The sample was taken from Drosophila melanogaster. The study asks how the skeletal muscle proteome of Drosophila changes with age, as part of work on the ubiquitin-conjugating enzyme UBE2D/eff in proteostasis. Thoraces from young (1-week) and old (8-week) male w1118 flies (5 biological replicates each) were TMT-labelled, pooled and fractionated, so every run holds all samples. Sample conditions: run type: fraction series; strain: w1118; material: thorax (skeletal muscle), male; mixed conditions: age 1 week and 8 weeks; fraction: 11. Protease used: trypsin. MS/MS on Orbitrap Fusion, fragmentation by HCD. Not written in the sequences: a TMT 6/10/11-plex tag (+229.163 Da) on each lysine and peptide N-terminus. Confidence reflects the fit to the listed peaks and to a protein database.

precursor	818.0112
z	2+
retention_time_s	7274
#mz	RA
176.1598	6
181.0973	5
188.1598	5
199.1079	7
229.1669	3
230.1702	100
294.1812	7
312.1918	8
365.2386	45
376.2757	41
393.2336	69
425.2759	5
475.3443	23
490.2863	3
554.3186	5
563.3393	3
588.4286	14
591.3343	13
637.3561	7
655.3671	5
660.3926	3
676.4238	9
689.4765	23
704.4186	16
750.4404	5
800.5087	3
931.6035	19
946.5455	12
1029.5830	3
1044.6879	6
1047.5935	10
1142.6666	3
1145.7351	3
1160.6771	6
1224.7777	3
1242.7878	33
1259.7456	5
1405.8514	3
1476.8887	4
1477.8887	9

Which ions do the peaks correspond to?
376.28: y1, 475.34: y2, 588.43: y3, 689.48: y4, 931.60: y6, 1044.69: y7, 1145.74: y8, 1242.79: y9, 393.23: b1, 490.29: b2, 591.33: b3, 704.42: b4, 946.55: b6, 1047.59: b7, 1160.68: b8, 1259.75: b9, 800.51: y5-H2O, 1224.78: y9-H2O, 1029.58: b7-H2O, 1142.67: b8-H2O, 365.24: a1, 563.34: a3, 676.42: a4, 181.10: internal PT-H2O, 199.11: internal PT, 294.18: internal PTI-H2O, 312.19: internal PTI, 425.28: internal PTIL, 554.32: internal PTILE, 655.37: internal PTILET, 230.17: intact tag

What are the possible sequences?
YPTILETLVK
Confidence: very strong
Next best: -

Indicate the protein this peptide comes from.
Mitochondrial coenzyme A transporter SLC25A42 (DPCoAC, Q9VDL7), residues 305 to 314.